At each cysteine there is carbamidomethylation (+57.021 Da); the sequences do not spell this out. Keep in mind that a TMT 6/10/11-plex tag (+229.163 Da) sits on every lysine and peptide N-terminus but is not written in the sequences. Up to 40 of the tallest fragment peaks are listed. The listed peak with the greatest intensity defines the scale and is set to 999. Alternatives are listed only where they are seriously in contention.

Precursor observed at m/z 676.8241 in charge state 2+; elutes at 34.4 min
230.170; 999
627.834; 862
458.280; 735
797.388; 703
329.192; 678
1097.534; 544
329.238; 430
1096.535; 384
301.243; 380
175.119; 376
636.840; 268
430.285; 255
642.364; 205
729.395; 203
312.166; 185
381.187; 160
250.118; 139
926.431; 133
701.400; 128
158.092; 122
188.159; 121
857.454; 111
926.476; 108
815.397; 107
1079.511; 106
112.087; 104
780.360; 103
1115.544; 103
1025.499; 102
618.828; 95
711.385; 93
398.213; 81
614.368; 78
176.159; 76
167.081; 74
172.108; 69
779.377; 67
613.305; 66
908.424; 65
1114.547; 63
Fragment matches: y1 +R (175.119), y3 +PG (329.192), b1 +V (329.238), b2 +E (458.280), b4 +PS (642.364), b5 +S (729.395), b6 +Q (857.454), y1-NH3 (158.092), y3-NH3 (312.166), y4-H3PO4 (398.213), y6-H3PO4 (613.305), y8-H3PO4 (797.388), y9-H3PO4 (926.431), b5-H2O (711.385), b7-H3PO4 (926.476), a1 (301.243), a2 (430.285), a4 (614.368), a5 (701.400), precursor-H3PO4++ (627.834), imm R-NH3 (112.087), tag ion (230.170)
Putative peptide: VEPSSQS[Phospho]PGR (prob. 99%)
Modifications: phosphorylation on S7
Theoretical neutral mass: 1351.6336 Da
Precursor mass error: +0.0 ppm
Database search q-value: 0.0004
Measured neutral mass: 1351.634 Da

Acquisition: The sample was taken from Homo sapiens. Sample conditions: strain: KKU-100; material: biliary tract cancer cells; extract: IMAC phosphopeptide enrichment. Digestion was done with trypsin. Instrument of acquisition: Q Exactive.